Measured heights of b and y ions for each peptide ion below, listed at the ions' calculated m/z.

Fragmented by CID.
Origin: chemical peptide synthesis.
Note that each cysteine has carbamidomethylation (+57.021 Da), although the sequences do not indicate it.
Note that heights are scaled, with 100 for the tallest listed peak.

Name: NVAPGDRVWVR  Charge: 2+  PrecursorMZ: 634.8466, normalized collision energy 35
214.119	37	b2
274.187	18	y2
285.156	35	b3
355.683	6	b7(2+)
358.222	100	y5(2+)
382.208	10	b4
439.230	20	b5
444.246	27	y7(2+)
460.267	29	y3
492.772	72	y8(2+)
498.257	100	b9(2+)
528.291	40	y9(2+)
547.791	41	b10(2+)
554.257	30	b6
559.335	32	y4
715.436	58	y5
809.426	12	b8
887.485	10	y7
984.537	24	y8
995.506	16	b9
1055.574	7	y9
1094.574	73	b10

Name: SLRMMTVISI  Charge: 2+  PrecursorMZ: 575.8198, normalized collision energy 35
201.123	8	b2
219.134	41	y2
332.218	18	y3
357.224	1	b3
410.214	5	b7(2+)
431.286	4	y4
466.756	23	b8(2+)
475.762	2	y8(2+)
488.265	2	b4
510.272	44	b9(2+)
532.304	7	y9(2+)
532.334	7	y5
619.305	7	b5
663.375	1	y6
720.353	6	b6
794.415	1	y7
819.422	48	b7
932.506	100	b8
950.516	4	y8
1019.538	8	b9

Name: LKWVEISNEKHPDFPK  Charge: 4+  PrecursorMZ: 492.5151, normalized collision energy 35
147.113	2	y1
196.121	2	y3(2+)
242.186	23	b2
244.166	7	y2
247.462	1	y6(3+)
264.171	1	b4(2+)
290.161	2	y7(3+)
302.160	79	y5(2+)
328.692	6	b5(2+)
333.175	1	y8(3+)
371.189	22	y9(3+)
385.234	7	b6(2+)
391.234	18	y3
400.200	22	y10(3+)
409.896	1	b10(3+)
428.266	11	b3
434.737	15	y7(2+)
437.895	1	y11(3+)
455.582	10	b11(3+)
480.909	9	y12(3+)
499.259	2	y8(2+)
506.261	7	y4
513.932	20	y13(3+)
526.275	13	b13(3+)
527.334	8	b4
550.293	3	b9(2+)
556.280	29	y9(2+)
599.796	61	y10(2+)
603.314	21	y5
607.649	10	b15(3+)
614.340	12	b10(2+)
618.656	56	y15(3+)
656.338	100	y11(2+)
656.377	100	b5
682.870	22	b11(2+)
720.859	100	y12(2+)
731.396	1	b12(2+)
740.373	10	y6
769.461	10	b6
770.394	21	y13(2+)
856.493	2	b7
862.444	4	b14(2+)
863.433	4	y14(2+)
868.468	2	y7
970.536	1	b8
997.510	1	y8
1099.578	1	b9
1198.585	1	y10
1227.673	1	b10

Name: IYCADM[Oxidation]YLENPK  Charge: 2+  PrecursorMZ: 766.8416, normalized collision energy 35
244.166	9	y2
277.155	6	b2
358.208	21	y3
382.203	1	y6(2+)
437.185	13	b3
455.721	1	y7(2+)
487.251	15	y4
508.222	3	b4
513.234	1	y8(2+)
548.753	1	y9(2+)
600.335	13	y5
623.249	6	b5
628.768	100	y10(2+)
710.300	27	y11(2+)
763.398	1	y6
770.285	1	b6
910.434	15	y7
933.348	6	b7
1025.461	29	y8
1046.432	11	b8
1096.498	35	y9
1175.475	22	b9
1256.529	40	y10
1289.518	20	b10
1386.570	1	b11
1419.592	1	y11

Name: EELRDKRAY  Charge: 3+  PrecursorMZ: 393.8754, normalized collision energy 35
182.081	5	y1
253.118	2	y2
259.092	5	b2
264.642	1	b4(2+)
269.161	100	y4(2+)
322.156	1	b5(2+)
326.674	4	y5(2+)
386.203	1	b6(2+)
404.725	22	y6(2+)
409.219	9	y3
461.267	68	y7(2+)
464.254	1	b7(2+)
499.773	89	b8(2+)
525.788	8	y8(2+)
528.278	2	b4
537.314	4	y4
643.305	13	b5
652.341	2	y5

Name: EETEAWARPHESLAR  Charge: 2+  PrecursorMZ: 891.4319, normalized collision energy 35
259.092	1	b2
359.240	1	y3
360.140	1	b3
446.272	33	y4
483.267	2	y8(2+)
489.183	1	b4
518.786	3	y9(2+)
535.749	1	b9(2+)
560.220	2	b5
575.315	5	y5
604.278	1	b10(2+)
611.826	4	y10(2+)
647.344	92	y11(2+)
668.799	3	b11(2+)
712.315	15	b12(2+)
712.374	15	y6
746.299	3	b6
762.389	100	y13(2+)
768.857	2	b13(2+)
804.376	10	b14(2+)
809.426	71	y7
965.528	1	y8
973.437	25	b8
1036.565	1	y9
1070.490	1	b9
1207.549	8	b10
1222.644	1	y10
1293.681	1	y11
1336.592	35	b11
1423.624	1	b12
1536.708	3	b13
1607.745	17	b14

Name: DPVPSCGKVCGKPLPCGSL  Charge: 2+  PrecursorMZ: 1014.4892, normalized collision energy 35
312.155	1	b3
409.208	1	b4
436.186	1	y4
496.240	1	b5
533.239	15	y5
579.258	1	b11(2+)
594.299	1	y11(2+)
643.305	1	b12(2+)
646.323	1	y6
656.271	1	b6
658.347	1	y12(2+)
713.292	1	b7
743.376	9	y7
748.373	1	b14(2+)
766.873	1	y14(2+)
810.389	1	y15(2+)
841.387	2	b8
858.915	69	y16(2+)
871.471	1	y8
876.915	1	b16(2+)
905.426	1	b17(2+)
908.449	7	y17(2+)
928.492	4	y9
940.456	3	b9
948.942	4	b18(2+)
956.976	100	y18(2+)
1088.523	6	y10
1100.486	2	b10
1157.508	1	b11
1187.591	3	y11
1285.603	6	b12
1315.686	1	y12
1372.708	2	y13
1382.656	1	b13
1495.740	8	b14
1532.738	1	y14
1592.792	1	b15
1619.770	1	y15
1716.823	7	y16
1815.891	1	y17